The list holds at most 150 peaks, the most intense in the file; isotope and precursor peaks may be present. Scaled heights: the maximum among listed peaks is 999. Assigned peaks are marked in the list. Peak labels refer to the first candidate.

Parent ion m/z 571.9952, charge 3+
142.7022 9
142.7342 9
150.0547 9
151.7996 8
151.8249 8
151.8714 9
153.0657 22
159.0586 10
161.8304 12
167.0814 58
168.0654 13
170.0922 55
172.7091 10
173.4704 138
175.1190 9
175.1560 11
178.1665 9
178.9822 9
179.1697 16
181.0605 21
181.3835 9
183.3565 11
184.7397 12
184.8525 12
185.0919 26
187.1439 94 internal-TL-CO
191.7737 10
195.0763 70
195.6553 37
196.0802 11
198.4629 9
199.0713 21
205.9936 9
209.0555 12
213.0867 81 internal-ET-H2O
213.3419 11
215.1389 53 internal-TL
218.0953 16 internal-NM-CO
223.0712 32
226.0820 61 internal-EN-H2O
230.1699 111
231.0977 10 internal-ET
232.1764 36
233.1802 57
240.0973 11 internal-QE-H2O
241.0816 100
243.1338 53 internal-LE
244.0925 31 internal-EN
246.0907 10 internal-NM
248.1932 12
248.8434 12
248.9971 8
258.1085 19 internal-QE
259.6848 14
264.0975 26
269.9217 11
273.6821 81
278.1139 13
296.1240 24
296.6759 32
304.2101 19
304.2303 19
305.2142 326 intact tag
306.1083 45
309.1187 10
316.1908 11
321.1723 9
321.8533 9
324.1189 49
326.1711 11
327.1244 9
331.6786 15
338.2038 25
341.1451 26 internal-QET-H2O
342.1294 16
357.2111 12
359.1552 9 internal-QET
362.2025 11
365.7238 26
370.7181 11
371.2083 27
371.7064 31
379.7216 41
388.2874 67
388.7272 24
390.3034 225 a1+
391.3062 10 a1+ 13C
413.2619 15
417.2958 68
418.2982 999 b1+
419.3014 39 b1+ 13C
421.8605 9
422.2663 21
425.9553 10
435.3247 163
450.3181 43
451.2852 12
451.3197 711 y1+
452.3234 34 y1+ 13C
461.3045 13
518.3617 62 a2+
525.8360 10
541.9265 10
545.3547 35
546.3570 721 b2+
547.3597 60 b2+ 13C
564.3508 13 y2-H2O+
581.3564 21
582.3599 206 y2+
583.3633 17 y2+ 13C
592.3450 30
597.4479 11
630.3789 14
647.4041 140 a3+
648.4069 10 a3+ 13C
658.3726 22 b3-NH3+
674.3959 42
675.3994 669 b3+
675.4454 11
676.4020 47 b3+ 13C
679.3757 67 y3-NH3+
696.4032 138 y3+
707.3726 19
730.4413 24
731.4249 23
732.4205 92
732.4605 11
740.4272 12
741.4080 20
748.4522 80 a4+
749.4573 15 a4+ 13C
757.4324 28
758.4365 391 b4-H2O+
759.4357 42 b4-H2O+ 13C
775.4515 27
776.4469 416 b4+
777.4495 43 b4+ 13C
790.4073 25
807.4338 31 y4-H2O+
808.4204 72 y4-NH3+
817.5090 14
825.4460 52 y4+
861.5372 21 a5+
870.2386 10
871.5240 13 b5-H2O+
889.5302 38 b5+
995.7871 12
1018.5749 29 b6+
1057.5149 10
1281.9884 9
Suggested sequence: [+304.2054]-LQETLENMK[+304.2054]
Reliability: 99%
Also possible: n/a
PTMs: an iTRAQ 8-plex tag on the N-terminus and an iTRAQ 8-plex tag on K9
Chemical formula: C60[13C]14H128N18[15N]2O23S
Explained intensity: 70%
Cleavages seen: 8 of 8
Protein: Myosin-2 (MYO2, P19524)
Protein positions: 981-989
Protein's organism: Saccharomyces cerevisiae

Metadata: The specimen is from Saccharomyces cerevisiae. Digestion was done with trypsin. Fragmentation technique: HCD.